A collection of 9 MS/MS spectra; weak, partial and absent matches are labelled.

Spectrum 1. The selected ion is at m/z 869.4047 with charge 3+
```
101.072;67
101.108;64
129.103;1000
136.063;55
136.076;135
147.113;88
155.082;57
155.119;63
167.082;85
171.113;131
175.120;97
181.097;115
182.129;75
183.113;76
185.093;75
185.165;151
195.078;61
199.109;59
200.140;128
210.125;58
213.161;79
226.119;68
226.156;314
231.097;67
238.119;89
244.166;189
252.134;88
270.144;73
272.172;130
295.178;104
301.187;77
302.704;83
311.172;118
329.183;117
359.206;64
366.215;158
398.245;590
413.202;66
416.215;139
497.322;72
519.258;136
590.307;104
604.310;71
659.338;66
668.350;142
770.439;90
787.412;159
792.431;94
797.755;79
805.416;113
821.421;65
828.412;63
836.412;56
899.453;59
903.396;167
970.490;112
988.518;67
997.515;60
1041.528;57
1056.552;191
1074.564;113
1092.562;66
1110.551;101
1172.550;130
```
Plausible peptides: no confident match

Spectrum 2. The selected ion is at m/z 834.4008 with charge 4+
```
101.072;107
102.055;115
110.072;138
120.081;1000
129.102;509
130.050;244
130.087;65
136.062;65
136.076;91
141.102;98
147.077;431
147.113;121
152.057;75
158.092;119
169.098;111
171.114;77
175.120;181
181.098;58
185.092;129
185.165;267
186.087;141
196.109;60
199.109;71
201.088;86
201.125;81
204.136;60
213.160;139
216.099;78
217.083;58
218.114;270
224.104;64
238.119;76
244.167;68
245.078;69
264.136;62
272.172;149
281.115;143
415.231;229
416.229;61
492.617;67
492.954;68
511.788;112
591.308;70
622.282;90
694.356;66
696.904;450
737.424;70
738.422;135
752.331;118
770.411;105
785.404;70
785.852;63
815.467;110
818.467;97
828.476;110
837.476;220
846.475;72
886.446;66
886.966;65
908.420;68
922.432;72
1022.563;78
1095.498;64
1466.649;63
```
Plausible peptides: no peptide assigned

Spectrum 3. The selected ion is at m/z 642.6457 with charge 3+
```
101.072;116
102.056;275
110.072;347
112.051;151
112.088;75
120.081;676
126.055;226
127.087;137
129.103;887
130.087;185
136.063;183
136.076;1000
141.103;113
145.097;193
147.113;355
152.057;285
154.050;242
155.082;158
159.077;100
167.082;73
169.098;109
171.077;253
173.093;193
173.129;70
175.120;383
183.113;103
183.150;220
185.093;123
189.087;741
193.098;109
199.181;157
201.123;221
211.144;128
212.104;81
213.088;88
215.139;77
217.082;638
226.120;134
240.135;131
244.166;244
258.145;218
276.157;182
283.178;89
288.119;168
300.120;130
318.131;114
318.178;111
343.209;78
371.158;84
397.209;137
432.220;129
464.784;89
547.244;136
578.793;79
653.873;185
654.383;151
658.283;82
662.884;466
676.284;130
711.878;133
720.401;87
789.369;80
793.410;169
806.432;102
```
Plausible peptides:
1. SETADPLADKRSS[Phospho]LVEK (toss-up)
2. SETADPLADKRS[Phospho]SLVEK (long shot)
Organism: Neurospora crassa
Assigned peaks for the leading candidate:
129.10 y1-H2O+
189.09 a2+
217.08 b2+
662.88 y12-H3PO4++
147.11 y1+
102.06 imm. E
258.15 y2-H2O+
130.09 y1-NH3+
276.16 y2+
288.12 int. TAD
397.21 int. ADPL
711.88 y12++
300.12 b3-H2O+
318.13 b3+
806.43 y15-H3PO4++
464.78 y8-H3PO4++
720.40 y13-H3PO4++
371.16 b4-H2O+
112.09 imm. R-NH3

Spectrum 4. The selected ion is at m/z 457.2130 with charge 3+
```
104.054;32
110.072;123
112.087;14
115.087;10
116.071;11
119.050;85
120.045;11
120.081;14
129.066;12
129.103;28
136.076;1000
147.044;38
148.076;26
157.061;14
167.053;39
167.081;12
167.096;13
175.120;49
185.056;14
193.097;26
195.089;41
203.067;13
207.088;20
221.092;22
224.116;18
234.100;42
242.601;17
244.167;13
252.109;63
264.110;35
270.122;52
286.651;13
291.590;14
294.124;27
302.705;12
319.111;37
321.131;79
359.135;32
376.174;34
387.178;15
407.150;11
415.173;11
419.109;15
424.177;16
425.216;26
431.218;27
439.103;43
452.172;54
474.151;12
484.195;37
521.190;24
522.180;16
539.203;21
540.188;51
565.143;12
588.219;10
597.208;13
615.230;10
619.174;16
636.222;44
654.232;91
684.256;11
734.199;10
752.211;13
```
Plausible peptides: no peptide assigned

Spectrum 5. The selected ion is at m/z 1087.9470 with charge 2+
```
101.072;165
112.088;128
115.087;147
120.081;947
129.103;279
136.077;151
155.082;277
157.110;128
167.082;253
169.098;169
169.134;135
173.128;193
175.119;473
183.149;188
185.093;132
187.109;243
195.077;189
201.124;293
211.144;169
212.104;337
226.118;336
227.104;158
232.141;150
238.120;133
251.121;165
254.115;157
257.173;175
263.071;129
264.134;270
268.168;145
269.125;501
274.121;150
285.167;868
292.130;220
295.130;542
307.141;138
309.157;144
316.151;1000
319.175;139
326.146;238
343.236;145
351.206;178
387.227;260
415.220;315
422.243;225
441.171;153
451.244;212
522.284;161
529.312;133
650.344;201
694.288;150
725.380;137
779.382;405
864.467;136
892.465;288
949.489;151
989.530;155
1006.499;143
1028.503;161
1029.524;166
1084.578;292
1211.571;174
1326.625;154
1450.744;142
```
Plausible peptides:
1. RQPS[Phospho]AQELGFDDGPNGMFE (near certain)
Bonds covered: 3 of 18
Organism: Neurospora crassa
Residues whose order the peaks leave open: R1-Q2, P3-G13, P14-M17, F18-E19
Assigned peaks:
120.08 imm. F
285.17 b2+
295.13 y2+
269.13 int. GPN
779.38 b7-H3PO4+
892.47 b8-H3PO4+
326.15 int. GPNG
451.24 b4-H3PO4+
650.34 b6-H3PO4+
257.17 a2+
1211.57 b11-H3PO4+
101.07 imm. Q
522.28 b5-H3PO4+
1326.63 b12-H3PO4+
949.49 b9-H3PO4+
694.29 y6+
112.09 imm. R-NH3

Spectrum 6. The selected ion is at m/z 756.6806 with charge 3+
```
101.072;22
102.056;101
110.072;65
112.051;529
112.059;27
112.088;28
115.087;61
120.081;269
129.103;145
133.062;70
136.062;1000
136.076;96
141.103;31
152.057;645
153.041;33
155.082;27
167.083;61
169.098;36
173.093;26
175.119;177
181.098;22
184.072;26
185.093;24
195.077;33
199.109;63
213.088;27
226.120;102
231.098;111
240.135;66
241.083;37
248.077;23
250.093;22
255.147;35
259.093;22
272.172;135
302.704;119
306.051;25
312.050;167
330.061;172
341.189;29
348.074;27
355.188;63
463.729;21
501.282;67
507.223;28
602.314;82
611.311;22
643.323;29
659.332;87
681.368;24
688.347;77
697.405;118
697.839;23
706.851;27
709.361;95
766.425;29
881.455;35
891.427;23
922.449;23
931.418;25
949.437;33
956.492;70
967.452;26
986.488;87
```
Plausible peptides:
1. EEPETRPQPPQDS[Phospho]PVTQPR (very likely)
Bonds covered: 6 of 18
Organism: Neurospora crassa
Residues whose order the peaks leave open: P3-Q8, P9-S13, P14-V15, T16-Q17
Assigned peaks:
175.12 y1+
272.17 y2+
697.41 y6+
231.10 a2+
102.06 a1+
602.31 y11-H3PO4++
956.49 y17-H3PO4++
501.28 y4+
241.08 b2-H2O+
255.15 y2-NH3+
881.46 y8-H3PO4+
949.44 b8-H2O+
766.43 y7-H3PO4+
112.09 imm. R-NH3
967.45 b8+
259.09 b2+
101.07 imm. Q

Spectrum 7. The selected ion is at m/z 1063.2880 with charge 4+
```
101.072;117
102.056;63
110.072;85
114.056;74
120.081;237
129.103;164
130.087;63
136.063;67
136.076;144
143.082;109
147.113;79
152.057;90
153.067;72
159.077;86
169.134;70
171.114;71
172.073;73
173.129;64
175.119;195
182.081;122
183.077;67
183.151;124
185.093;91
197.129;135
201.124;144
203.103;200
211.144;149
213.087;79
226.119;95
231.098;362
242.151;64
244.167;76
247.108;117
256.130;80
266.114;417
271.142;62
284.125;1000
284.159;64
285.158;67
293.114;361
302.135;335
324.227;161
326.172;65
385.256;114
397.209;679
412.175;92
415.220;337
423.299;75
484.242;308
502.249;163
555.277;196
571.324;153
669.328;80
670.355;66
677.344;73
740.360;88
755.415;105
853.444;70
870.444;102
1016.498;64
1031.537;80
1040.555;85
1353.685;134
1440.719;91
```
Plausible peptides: unassigned

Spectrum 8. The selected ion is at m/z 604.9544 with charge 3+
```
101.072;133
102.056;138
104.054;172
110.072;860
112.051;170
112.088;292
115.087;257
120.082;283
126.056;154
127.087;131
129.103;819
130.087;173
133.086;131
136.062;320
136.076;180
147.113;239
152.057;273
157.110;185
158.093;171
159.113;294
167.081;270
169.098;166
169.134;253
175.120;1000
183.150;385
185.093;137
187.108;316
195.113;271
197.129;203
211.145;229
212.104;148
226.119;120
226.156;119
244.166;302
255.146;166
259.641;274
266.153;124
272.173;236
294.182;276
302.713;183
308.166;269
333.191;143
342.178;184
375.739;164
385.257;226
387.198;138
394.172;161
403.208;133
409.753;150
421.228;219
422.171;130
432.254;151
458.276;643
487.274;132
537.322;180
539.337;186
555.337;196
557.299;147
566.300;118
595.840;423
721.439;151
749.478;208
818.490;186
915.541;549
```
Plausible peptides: not identified

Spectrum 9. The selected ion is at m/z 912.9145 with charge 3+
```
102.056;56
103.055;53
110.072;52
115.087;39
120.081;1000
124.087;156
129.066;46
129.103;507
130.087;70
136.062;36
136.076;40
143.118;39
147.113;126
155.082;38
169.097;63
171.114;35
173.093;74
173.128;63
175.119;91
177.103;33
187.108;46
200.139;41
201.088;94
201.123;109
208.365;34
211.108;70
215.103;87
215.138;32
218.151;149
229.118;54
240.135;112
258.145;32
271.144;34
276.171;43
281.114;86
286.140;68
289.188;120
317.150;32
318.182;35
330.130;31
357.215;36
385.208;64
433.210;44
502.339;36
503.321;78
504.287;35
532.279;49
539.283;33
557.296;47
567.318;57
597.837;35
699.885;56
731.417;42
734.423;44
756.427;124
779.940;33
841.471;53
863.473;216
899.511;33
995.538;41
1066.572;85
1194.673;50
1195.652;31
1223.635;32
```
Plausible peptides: unidentified

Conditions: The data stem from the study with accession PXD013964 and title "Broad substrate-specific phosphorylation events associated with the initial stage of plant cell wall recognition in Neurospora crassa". The biological material was derived from Neurospora crassa. Digestion of the proteins employed trypsin. Spectrometer: Q Exactive.